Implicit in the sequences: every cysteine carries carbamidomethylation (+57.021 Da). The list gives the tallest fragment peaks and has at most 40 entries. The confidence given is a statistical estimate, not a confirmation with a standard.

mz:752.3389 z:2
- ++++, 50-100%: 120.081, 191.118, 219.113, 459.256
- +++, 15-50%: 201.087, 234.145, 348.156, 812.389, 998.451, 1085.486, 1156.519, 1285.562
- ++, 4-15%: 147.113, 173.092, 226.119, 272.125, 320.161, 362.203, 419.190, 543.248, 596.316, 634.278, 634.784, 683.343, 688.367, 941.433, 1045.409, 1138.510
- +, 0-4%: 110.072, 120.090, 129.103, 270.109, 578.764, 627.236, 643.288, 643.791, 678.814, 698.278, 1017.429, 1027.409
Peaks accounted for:
y1	147.113
y2	234.145
y3	362.203
y4	459.256
y5	596.316
y6	683.343
y7	812.389
y8	941.433
y9	998.451
y10	1085.486
y10^2	543.248
y11	1156.519
y11^2	578.764
y12	1285.562
y12^2	643.288
y13^2	678.814
b2	219.113
b3	348.156
b4	419.190
b10	1045.409
y1-H2O	129.103
y11-H2O	1138.510
y12-H2O^2	634.278
b10-H2O	1027.409
a2	191.118
a3	320.161
a10	1017.429
internal AE-CO	173.092
internal AE	201.087
internal PQ	226.119
internal AEA	272.125
H immonium	110.072
F immonium	120.081
y12^2 isotope	643.791
Top candidate: FAEASGEESHPQSK, very high
Modifications: none | Precursor mass error: -0.3 ppm | Bonds covered: 13 of 13 | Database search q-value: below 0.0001 | From protein: Chaperone protein DnaJ (dnaJ, Q1DEA7) | Protein positions: 351-364 | Measured neutral mass: 1502.663 Da | Residues whose order the peaks leave open: none

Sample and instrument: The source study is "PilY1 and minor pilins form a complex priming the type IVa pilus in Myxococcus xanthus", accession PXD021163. The sample was sourced from Myxococcus xanthus DK 1622. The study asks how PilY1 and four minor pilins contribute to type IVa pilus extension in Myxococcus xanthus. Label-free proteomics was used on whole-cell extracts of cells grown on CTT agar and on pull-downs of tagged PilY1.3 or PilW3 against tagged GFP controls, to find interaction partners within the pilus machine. The sample: strain: DK1622 derivative. Proteins were proteolysed with trypsin. Data acquired on Q Exactive.